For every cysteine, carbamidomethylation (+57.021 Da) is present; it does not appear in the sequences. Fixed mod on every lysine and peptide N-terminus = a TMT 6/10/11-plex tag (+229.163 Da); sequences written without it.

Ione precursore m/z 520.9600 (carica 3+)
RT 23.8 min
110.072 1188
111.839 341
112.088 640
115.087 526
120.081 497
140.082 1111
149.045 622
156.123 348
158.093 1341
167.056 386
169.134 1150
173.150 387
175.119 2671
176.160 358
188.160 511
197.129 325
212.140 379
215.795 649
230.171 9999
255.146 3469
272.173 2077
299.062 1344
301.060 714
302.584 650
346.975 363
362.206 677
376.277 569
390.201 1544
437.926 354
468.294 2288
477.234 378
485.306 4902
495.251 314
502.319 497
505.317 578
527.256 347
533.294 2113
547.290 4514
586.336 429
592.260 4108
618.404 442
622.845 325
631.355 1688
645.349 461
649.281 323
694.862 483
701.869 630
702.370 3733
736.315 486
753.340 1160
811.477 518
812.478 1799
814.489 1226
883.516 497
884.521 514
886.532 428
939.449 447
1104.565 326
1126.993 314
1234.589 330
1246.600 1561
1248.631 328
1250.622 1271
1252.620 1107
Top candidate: CSDGSKPVPR (prob. 99%)
Modified residues: only the fixed ones
Elemental formula: C60[13C]8H115N17[15N]2O20S
Monoisotopic mass: 1559.8496 Da
Backbone bonds with an ion: 8 of 9
Protein match: Group XIIA secretory phospholipase A2 (Pla2g12a, Q9EPR2)
Location: 70-79
Species: Mus musculus
Measured neutral mass: 1559.858 Da
Residues whose order the peaks leave open: P7-V8
Annotation: imm R-17 = 112.088; y1-17 = 158.093; y1 = 175.119; cleaved tag = 230.171; y2-17 = 255.146; y2 = 272.173; a1 = 362.206; b1 = 390.201; y4 = 468.294; b2 = 477.234; y7^2 = 485.306; internal GSK = 502.319; b6^2 = 547.290; y9^2 = 586.336; b3 = 592.260; b8^2 = 645.349; b4 = 649.281; b5 = 736.315

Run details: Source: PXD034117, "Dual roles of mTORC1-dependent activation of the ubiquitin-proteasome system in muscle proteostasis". Source organism: Mus musculus. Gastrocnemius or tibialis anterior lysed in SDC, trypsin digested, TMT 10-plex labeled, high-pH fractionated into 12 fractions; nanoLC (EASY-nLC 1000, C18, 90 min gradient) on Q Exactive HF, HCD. The sample: material: skeletal muscle. Proteolysis was carried out with trypsin. Measurements were performed with Q Exactive HF as the instrument.